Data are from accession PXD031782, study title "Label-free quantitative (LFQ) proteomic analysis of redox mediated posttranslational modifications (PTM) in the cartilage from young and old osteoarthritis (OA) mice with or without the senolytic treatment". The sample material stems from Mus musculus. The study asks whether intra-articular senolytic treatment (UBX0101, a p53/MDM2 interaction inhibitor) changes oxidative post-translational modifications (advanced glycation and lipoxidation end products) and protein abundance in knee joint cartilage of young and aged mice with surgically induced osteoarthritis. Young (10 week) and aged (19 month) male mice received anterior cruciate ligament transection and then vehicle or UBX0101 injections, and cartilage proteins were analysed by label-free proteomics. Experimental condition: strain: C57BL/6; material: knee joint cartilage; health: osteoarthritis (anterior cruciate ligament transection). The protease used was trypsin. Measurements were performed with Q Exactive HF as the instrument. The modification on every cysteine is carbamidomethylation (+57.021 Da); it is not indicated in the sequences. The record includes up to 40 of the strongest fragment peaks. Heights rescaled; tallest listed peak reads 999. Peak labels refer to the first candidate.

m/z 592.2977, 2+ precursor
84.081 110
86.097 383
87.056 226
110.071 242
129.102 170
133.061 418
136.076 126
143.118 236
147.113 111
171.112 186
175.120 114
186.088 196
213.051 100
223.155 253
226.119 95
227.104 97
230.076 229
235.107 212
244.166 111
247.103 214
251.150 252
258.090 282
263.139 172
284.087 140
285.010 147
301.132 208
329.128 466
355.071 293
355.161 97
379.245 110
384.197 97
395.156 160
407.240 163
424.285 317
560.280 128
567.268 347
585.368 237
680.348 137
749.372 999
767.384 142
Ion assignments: 749.37 [b7-H2O]; 133.06 [y1]; 86.10 [imm L/I]; 567.27 [b5]; 223.16 [a2]; 251.15 [b2]; 110.07 [imm H]; 143.12 [internal-IG-CO]; 230.08 [y2-NH3]; 87.06 [imm N]; 247.10 [y2]; 186.09 [internal-AN]; 171.11 [internal-IG]; 407.24 [b4]; 767.38 [b7]; 680.35 [b6]; 379.25 [a4]; 384.20 [b7++]
Peptide matches:
1. HIGVCISVANN (weak)
2. HLGVCISVANN (weak)
These differ only by I and L, which have the same mass.
Neutral mass: 1182.581 Da